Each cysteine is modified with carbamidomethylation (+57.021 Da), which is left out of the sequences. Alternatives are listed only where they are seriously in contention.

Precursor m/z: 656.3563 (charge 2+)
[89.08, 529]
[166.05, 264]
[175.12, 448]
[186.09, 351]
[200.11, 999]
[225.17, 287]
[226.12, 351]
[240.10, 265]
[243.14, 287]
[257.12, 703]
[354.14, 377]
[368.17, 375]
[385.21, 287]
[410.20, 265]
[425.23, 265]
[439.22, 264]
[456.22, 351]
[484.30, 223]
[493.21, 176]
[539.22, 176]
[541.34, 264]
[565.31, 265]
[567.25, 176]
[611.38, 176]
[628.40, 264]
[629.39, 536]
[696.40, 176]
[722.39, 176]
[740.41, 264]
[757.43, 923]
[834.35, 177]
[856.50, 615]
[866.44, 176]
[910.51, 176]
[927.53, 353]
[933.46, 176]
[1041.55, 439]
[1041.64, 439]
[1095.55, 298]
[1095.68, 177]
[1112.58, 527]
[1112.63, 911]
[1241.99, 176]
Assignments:
y1 +R: 175.12
y6: 757.43
y7 +V: 856.50
y8 +A: 927.53
y9 +N: 1041.55
y10 +A: 1112.63
b2 +AQ: 200.11
b5 +ANA: 456.22
y4-NH3: 484.30
y6-NH3: 740.41
y8-NH3: 910.51
a3: 243.14
internal-AN: 186.09
internal-QQ: 257.12
Top hit: AQANAVQQNVLR
P(correct): 99%
Formula: C54H94N20O18 | Explained intensity: 47% | Backbone bonds with an ion: 6 of 11 | Protein's organism: Helicobacter pylori | Measured neutral mass: 1310.698 Da | Specificity: one end was not made by the enzyme | Residues whose order the peaks leave open: A1-Q2, Q7-L11

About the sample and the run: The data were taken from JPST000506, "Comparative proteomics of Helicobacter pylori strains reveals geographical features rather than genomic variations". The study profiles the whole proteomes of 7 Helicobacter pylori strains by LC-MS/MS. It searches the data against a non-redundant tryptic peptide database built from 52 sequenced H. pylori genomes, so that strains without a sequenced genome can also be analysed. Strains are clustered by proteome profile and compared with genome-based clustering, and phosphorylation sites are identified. Digestion: trypsin.